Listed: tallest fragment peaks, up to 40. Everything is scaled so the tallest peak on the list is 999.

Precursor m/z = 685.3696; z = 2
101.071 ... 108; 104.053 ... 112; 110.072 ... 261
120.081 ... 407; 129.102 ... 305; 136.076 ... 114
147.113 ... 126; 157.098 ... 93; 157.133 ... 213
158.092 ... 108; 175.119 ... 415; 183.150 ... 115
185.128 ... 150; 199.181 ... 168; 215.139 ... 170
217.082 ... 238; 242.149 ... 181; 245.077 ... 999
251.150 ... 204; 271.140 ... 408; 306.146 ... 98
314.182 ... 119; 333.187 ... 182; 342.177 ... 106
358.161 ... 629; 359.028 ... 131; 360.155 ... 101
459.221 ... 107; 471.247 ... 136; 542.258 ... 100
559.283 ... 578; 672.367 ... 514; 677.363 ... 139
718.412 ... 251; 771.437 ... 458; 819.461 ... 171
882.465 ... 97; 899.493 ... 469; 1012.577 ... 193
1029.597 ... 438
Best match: DELLQVLPEGTR [confident]
Chemical formula: C59H100N16O21
Mass error: -0.2 ppm
Share of listed intensity explained: 55%
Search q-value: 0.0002
Precursor neutral mass: 1368.725 Da
Fragment assignments:
175.119,y1
333.187,y3
559.283,y5
672.367,y6
771.437,y7
899.493,y8
1012.577,y9
245.077,b2
358.161,b3
471.247,b4
158.092,y1-NH3
542.258,y5-NH3
882.465,y8-NH3
217.082,a2
242.149,internal LQ
101.071,immonium Q
Likely also present: VGNAPITPDFVLK [z=2] - y1 147.113, b2 157.098, b3 271.140, b4 342.177, y6 718.412, y7 819.461, y9 1029.597

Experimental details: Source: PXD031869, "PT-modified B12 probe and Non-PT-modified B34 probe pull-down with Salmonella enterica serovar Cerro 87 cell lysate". The sample derives from Salmonella enterica subsp. enterica serovar Cerro. Experimental condition: strain: Cerro 87; material: cell lysate pull-down; medium: LB; treatment: PT-modified DNA probe B12 pull-down. Proteolysis: trypsin. These spectra were measured on Q Exactive.